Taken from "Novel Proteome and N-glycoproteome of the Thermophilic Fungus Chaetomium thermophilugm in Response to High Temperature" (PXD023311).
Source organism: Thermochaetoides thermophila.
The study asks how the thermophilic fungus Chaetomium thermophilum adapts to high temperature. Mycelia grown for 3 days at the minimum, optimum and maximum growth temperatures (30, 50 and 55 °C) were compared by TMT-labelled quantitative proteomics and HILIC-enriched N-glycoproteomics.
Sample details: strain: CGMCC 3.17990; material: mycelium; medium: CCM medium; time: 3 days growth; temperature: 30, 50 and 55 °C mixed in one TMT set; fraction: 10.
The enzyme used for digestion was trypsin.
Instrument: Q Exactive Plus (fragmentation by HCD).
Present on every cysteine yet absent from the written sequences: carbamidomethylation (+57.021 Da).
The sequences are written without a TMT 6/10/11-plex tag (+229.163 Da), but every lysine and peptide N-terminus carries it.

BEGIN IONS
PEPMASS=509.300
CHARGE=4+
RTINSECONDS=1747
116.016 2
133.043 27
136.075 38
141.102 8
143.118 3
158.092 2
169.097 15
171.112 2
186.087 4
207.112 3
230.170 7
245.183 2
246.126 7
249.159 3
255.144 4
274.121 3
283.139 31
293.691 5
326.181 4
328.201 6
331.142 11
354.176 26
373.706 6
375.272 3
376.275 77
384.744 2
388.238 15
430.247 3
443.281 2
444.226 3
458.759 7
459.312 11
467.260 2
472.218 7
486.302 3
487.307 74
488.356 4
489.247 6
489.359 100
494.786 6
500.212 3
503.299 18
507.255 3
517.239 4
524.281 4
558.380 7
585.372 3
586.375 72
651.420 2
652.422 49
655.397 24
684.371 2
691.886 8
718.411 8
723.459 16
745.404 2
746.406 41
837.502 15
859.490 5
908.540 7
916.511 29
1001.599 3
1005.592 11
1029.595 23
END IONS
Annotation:
mz,ion
133.04,Imm-C(cam)
136.08,Imm-Y
141.10,internal PA-CO
143.12,internal IG-CO
158.09,internal AN-CO
169.10,internal PA
171.11,internal IG
186.09,internal AN
230.17,tag ion
245.18,y2(2+)
246.13,internal CI-CO
274.12,internal CI
283.14,internal PAN
331.14,internal CIG
354.18,internal PANA
376.28,y1
388.24,b2
444.23,internal CIGL
459.31,a3
487.31,b3
489.36,y2
494.79,y7-NH3(2+)
503.30,y7(2+)
517.24,internal PANAY
558.38,a4
586.38,b4
652.42,y3
718.41,a5
723.46,y4
746.41,b5
837.50,y5
859.49,b6
908.54,y6
916.51,b7
1001.60,a8
1005.59,y7
1029.60,b8
Best match: GTVVCIGLPANAYLK (almost certain, 99%)
Mods: only the fixed ones | Chemical formula: C87[13C]8H158N20[15N]2O24S | Matched intensity: 86% | Bonds covered: 13 of 14 | From protein: alcohol dehydrogenase (CTHT_0004620, G0RXX4) | Location: 269-283 | Protein's organism: Chaetomium thermophilum | Precursor neutral mass: 2033.171 Da